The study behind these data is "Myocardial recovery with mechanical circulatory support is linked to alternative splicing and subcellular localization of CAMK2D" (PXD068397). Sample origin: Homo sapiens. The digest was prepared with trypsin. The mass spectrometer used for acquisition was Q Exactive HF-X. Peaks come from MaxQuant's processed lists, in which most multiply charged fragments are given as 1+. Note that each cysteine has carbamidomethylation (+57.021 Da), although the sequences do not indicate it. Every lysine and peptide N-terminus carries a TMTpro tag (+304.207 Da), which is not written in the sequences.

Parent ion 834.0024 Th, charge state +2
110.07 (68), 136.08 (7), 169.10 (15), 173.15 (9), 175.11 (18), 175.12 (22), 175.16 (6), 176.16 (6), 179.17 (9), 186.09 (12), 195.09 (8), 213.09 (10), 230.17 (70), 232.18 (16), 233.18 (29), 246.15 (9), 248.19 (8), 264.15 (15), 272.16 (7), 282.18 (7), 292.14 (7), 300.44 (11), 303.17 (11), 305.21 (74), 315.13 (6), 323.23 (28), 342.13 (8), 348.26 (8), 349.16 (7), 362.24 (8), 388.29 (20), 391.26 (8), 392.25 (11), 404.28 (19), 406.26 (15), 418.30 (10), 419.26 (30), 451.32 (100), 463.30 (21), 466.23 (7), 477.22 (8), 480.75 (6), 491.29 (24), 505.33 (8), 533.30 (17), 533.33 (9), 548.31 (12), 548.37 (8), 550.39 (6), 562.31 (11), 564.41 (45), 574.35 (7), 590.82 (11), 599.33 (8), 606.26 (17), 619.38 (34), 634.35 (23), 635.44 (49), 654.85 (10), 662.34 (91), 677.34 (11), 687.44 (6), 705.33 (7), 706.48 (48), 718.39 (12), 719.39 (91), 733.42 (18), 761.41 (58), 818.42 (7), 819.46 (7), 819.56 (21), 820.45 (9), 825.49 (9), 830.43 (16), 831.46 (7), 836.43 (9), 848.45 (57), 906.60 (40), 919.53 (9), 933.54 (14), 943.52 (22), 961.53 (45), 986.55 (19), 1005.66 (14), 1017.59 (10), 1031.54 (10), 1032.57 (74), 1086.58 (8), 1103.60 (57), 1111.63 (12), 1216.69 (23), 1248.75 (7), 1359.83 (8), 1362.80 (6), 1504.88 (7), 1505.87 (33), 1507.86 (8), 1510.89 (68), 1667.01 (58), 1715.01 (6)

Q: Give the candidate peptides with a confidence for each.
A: NNEVSLAALK
Conf.: 99%

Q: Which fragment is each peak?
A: y1 451.32, b3 662.34, b7 1032.57, whole tag 305.21, p 1667.01, b4 761.41, b8 1103.60, b5 848.45, y3 635.44, y4 706.48, y2 564.41, b6 961.53, y6 906.60, b1 419.26, a3 634.35, b9 1216.69, b6-18 943.52, y5 819.56, a4 733.42, b2 533.30, b5-18 830.43, a6 933.54, y7 1005.66, p-17(2+) 825.49, a5 820.45, a1 391.26, b8-17 1086.58, int. SLA 272.16, y9 1248.75

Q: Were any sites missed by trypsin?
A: No site was missed.

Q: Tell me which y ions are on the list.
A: y1, y2, y3, y4, y5, y6, y7 and y9.